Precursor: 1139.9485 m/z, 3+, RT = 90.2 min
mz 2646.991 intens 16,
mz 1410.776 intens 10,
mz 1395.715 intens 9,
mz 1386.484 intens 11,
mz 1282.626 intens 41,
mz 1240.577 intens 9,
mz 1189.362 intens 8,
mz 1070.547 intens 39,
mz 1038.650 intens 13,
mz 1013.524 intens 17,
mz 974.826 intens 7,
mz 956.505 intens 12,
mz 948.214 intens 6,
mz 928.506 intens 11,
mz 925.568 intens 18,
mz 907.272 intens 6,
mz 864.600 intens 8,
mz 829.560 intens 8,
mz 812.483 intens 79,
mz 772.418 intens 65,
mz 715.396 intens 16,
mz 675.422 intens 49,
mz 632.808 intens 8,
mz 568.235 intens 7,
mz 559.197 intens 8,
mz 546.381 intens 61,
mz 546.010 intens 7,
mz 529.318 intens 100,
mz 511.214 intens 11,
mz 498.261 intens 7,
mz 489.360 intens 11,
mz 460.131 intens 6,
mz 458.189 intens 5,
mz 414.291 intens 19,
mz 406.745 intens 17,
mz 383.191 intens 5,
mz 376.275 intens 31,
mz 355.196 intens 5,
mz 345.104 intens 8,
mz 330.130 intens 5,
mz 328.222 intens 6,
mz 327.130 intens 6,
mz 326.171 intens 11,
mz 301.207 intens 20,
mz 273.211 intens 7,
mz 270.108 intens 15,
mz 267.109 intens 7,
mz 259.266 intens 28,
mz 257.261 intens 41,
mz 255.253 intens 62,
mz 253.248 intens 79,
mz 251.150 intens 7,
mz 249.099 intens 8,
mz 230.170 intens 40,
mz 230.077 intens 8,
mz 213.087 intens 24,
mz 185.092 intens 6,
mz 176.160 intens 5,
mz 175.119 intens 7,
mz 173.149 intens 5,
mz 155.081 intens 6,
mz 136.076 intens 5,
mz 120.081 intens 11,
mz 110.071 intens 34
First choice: (tmt)-ALDWGPSGGPDLIVDDGGDVTLLIHEGLK(tmt)
Conf.: confident
Not ruled out: none in contention
Molecular formula: C148[13C]8H247N35[15N]2O48
Monoisotopic mass: 3416.8233 Da
Explained intensity: 69%
From protein: Adenosylhomocysteinase (KIW84_052966, A0A9D4WQ43)
Protein positions: 124-152
Organism: Pisum sativum
Stretches of unproven order: P6-S7, P10-D11, I13-L22
Labelled peaks: {"376.28": "y1 +K(tmt)", "489.36": "y2 +L", "546.38": "y3 +G", "675.42": "y4 +E", "812.48": "y5 +H", "406.75": "y5²⁺", "925.57": "y6 +I", "1038.65": "y7 +L", "301.21": "b1 +(tmt)-A", "414.29": "b2 +L", "529.32": "b3 +D", "715.40": "b4 +W", "772.42": "b5 +G", "956.51": "b7 +PS", "1013.52": "b8 +G", "1070.55": "b9 +G", "1282.63": "b11 +PD", "1395.72": "b12 +L", "273.21": "a1", "928.51": "a7", "155.08": "GP internal", "185.09": "PS internal", "213.09": "PD internal", "230.08": "DGG internal", "249.10": "HE-H2O internal", "251.15": "IH internal", "267.11": "HE internal", "270.11": "GPD internal", "326.17": "PDL internal", "327.13": "GGPD internal", "328.22": "TLL internal", "330.13": "VDD internal", "345.10": "DDGG internal", "383.19": "GPDL internal", "511.21": "PSGGPD internal", "110.07": "imm(H)", "230.17": "whole tag"}

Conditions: Organism of origin: Lathyrus oleraceus subsp. oleraceus. The digestion used trypsin. These spectra were measured on Q Exactive.